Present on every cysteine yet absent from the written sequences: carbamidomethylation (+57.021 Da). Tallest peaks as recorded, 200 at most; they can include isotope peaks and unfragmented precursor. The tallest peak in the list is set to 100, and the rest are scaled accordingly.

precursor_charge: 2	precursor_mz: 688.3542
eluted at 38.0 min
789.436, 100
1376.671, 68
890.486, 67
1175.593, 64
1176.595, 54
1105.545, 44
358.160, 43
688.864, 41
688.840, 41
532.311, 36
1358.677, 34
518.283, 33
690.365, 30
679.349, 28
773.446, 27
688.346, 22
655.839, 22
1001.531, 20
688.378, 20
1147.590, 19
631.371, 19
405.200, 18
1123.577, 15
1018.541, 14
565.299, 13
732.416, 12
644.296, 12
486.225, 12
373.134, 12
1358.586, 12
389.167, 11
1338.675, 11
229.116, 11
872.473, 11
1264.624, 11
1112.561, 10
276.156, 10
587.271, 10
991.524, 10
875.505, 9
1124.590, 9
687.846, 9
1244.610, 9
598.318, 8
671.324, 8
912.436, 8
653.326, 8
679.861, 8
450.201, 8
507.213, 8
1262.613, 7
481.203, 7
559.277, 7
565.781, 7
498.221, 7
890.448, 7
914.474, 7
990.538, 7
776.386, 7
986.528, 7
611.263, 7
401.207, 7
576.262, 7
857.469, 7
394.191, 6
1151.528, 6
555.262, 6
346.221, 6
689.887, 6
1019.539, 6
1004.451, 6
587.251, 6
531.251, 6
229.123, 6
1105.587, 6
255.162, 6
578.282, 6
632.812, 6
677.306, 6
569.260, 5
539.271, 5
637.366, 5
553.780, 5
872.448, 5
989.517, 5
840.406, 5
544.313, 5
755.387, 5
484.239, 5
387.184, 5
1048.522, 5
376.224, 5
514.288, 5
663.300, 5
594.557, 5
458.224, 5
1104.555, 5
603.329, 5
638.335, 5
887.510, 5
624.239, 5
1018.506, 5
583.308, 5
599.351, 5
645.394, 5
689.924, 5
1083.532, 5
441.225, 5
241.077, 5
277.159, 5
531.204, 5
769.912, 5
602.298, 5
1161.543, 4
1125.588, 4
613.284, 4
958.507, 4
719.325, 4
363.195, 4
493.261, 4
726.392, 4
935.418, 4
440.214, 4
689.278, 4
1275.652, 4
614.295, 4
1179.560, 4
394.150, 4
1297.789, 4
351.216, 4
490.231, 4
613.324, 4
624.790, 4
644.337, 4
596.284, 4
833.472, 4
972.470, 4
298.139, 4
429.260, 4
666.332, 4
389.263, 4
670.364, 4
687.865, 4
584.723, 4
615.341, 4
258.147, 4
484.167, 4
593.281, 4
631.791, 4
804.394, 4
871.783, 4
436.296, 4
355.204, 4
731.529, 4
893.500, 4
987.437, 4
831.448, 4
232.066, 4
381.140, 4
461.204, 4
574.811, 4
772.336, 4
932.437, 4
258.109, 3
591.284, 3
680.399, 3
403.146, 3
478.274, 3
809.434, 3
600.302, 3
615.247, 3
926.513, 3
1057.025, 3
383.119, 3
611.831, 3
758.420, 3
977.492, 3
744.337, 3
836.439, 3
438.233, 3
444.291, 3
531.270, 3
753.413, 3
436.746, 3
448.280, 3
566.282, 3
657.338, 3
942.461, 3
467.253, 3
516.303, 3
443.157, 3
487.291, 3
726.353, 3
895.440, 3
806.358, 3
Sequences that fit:
* IDEQTGTIIEEK	high, 99%
Mods: none
Elemental formula: C58H98N14O24
Error: +4.4 ppm
Share of listed intensity explained: 30%
Bond coverage: 10 of 11
Measured neutral mass: 1374.694 Da
Interpreted peaks:
b2: 229.116
y2-H2O: 258.147
y2: 276.156
y2 iso1: 277.159
b3: 358.160
DEQ internal: 373.134
y3-H2O: 387.184
y3: 405.200
y8-H2O++: 436.746
a4: 458.224
b4: 486.225
y4: 518.283
a5: 559.277
y10-H2O++: 565.299
y10-NH3++: 565.781
y10-NH3++ iso1: 566.282
b5-H2O: 569.260
b5: 587.271
y5: 631.371
b6: 644.296
precursor-H2O++: 679.349
y6: 732.416
y7: 789.436
b8-H2O: 840.406
y8-H2O: 872.473
y8: 890.486
y9-NH3: 1001.531
y9: 1018.541
y9 iso1: 1019.539
b10-NH3: 1083.532
y10: 1147.590
y11-H2O: 1244.610
y11: 1262.613

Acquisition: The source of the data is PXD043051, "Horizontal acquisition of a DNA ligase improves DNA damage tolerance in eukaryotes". Sample organism: Adineta vaga. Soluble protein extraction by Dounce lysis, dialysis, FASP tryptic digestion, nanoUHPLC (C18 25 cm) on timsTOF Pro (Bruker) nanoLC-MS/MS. Sample details: material: whole animal soluble protein extract. For digestion, trypsin was used. What were the spectra measured on? timsTOF Pro.